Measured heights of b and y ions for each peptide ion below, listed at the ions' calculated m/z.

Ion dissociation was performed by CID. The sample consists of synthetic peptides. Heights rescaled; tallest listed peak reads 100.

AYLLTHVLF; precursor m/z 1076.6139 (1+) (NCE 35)
911.5349 (64) "b8";
842.5134 (2) "y7";
798.4509 (100) "b7";
729.4294 (3) "y6";
699.3824 (12) "b6";
616.3453 (3) "y5";
562.3235 (2) "b5";
515.2977 (4) "y4"

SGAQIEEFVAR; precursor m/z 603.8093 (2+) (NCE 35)
1032.4996 (7) "b10";
991.5208 (7) "y8";
961.4625 (13) "b9";
863.4622 (63) "y7";
862.3941 (7) "b8";
750.3781 (100) "y6";
715.3257 (9) "b7";
621.3355 (32) "y5";
586.2831 (26) "b6";
560.2933 (4) "y10++";
531.7825 (15) "y9++";
496.2640 (20) "y8++";
492.2929 (26) "y4";
457.2405 (33) "b5";
432.2347 (1) "y7++";
375.6927 (2) "y6++";
345.2245 (15) "y3";
344.1565 (22) "b4";
246.1561 (14) "y2";
216.0979 (7) "b3";
175.1190 (3) "y1"

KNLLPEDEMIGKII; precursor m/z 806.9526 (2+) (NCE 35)
1484.8029 (5) "y13";
1370.7600 (3) "y12";
1368.7191 (8) "b12";
1257.6759 (5) "y11";
1240.6241 (9) "b11";
1183.6028 (21) "b10";
1144.5918 (45) "y10";
1070.5187 (8) "b9";
939.4782 (4) "b8";
918.4965 (5) "y8";
742.9051 (31) "y13++";
741.4053 (100) "b13++";
695.4086 (3) "b6";
685.8836 (6) "y12++";
684.8632 (23) "b12++";
674.4269 (8) "y6";
629.3416 (2) "y11++";
620.8157 (2) "b11++";
592.3050 (2) "b10++";
572.7996 (1) "y10++";
566.3661 (2) "b5";
543.3865 (3) "y5";
535.7630 (1) "b9++";
470.2427 (4) "b8++";
469.3133 (19) "b4";
430.3024 (5) "y4";
373.2809 (2) "y3";
356.2292 (4) "b3";
245.1860 (1) "y2"

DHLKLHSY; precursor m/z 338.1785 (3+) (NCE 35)
519.2562 (10) "y4";
494.2722 (4) "b4";
449.2507 (8) "y7++";
416.2272 (100) "b7++";
406.1721 (3) "y3";
380.7213 (43) "y6++";
372.7112 (71) "b6++";
366.1772 (15) "b3";
324.1792 (9) "y5++";
269.1132 (40) "y2";
260.1317 (4) "y4++";
253.0931 (47) "b2";
247.6397 (3) "b4++";
182.0812 (28) "y1"